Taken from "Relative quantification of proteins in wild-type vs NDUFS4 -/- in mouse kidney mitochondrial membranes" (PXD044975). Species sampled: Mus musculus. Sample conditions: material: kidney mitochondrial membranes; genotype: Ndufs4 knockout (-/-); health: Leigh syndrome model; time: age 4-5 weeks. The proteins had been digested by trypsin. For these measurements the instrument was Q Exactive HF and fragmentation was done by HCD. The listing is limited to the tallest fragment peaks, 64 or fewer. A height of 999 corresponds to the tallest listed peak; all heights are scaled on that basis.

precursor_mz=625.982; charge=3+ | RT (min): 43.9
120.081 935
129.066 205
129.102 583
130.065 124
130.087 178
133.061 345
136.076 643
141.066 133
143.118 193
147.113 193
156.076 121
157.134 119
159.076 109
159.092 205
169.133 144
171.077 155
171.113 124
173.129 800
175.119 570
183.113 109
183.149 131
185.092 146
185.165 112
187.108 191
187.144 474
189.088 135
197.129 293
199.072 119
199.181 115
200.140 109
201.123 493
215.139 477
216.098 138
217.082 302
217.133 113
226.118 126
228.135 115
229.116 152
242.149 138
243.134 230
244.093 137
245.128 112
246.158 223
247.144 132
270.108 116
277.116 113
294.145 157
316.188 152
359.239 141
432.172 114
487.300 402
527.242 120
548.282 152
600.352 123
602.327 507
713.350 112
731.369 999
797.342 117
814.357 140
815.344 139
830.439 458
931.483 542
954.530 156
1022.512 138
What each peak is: 175.119 y1, 246.158 y2, 359.239 y3, 487.300 y4, 602.327 y5, 731.369 y6, 830.439 y7, 931.483 y8, 217.082 b2, 432.172 b4, 713.350 y6-H2O, 199.072 b2-H2O, 527.242 b5-H2O, 814.357 b8-H2O, 815.344 b8-NH3, 189.088 a2
Assignment: TDNTLGTEITVEDQLAR, secure
Modified residues: none
Elemental formula: C77H130N22O32
Calculated mass: 1874.9222 Da
Intensity explained: 32%
From protein: Non-selective voltage-gated ion channel VDAC1 (Vdac1, Q60932)
Protein positions: 90-106
Organism: Mus musculus
Neutral mass: 1874.924 Da
Cleavage: one end was not made by the enzyme
Residues whose order the peaks leave open: T1-D2, N3-T4, L5-I9